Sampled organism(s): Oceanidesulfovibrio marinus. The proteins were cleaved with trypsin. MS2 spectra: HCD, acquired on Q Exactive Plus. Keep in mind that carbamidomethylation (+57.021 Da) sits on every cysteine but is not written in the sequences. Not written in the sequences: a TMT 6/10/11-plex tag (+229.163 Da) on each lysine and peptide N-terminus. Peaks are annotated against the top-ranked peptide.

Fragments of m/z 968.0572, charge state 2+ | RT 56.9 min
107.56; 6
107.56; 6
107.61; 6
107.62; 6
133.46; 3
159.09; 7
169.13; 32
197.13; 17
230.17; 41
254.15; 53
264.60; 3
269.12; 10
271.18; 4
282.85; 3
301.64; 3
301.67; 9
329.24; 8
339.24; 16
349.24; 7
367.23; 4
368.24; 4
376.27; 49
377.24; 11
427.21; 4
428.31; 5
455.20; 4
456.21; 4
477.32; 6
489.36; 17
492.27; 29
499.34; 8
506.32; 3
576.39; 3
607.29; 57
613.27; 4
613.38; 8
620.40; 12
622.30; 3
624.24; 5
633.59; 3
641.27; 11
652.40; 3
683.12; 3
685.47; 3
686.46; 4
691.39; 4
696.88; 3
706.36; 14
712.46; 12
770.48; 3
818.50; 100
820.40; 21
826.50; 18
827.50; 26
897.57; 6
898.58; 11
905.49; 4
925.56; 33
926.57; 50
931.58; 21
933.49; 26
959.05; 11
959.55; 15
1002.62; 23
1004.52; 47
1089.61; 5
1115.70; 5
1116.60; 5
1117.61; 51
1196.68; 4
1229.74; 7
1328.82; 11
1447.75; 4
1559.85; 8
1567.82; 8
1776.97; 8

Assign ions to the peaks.
y5: 818.50
b3: 607.29
b8: 1117.61
y1: 376.27
b7: 1004.52
tag ion: 230.17
b2: 492.27
b6: 933.49
y7: 1002.62
b5: 820.40
y6: 931.58
y2: 489.36
precursor-NH3(2+): 959.55
b4: 706.36
y3: 620.40
y10: 1328.82
precursor-H2O(2+): 959.05
b1: 377.24
b12: 1559.85
y9: 1229.74
a1: 349.24
a8: 1089.61
y8: 1115.70
a6: 905.49

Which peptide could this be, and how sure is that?
FDDVNLALPTMLK
Probability: 0.99